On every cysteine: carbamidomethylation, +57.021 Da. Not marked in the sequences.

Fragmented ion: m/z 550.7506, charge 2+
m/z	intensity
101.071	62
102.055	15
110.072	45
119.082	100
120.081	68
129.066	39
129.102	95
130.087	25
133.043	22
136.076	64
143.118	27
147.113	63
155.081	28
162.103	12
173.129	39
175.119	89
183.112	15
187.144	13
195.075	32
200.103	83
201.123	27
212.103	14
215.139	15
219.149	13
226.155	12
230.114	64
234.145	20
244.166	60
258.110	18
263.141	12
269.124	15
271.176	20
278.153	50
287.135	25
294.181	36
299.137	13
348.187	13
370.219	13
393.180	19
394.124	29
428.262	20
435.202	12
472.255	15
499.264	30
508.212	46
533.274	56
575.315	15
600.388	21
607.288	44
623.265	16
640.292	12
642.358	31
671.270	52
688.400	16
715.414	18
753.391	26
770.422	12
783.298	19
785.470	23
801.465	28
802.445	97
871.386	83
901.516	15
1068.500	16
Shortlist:
  TQSIYDDMK [99%]
Elemental formula: C46H73N11O18S
Mass error: +1.0 ppm
Matched intensity: 32%
Cleavages seen: 6 of 8
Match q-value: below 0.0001
Taxon: Homo sapiens
Fragment matches:
ion	m/z
Imm-Q	101.07
y1-H2O	129.10
y1-NH3	130.09
Imm-Y	136.08
y1	147.11
b2-H2O	212.10
b2	230.11
y2	278.15
b3-H2O	299.14
y3	393.18
YDD internal	394.12
y4	508.21
y5	671.27
y7	871.39

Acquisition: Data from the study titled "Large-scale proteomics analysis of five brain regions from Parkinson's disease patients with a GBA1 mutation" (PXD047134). Organism of origin: Homo sapiens. Conditions of this sample: material: brain tissue; clinical group: idiopathic Parkinson's disease. The digest was prepared with trypsin. Instrument = Q Exactive HF; fragmentation = HCD.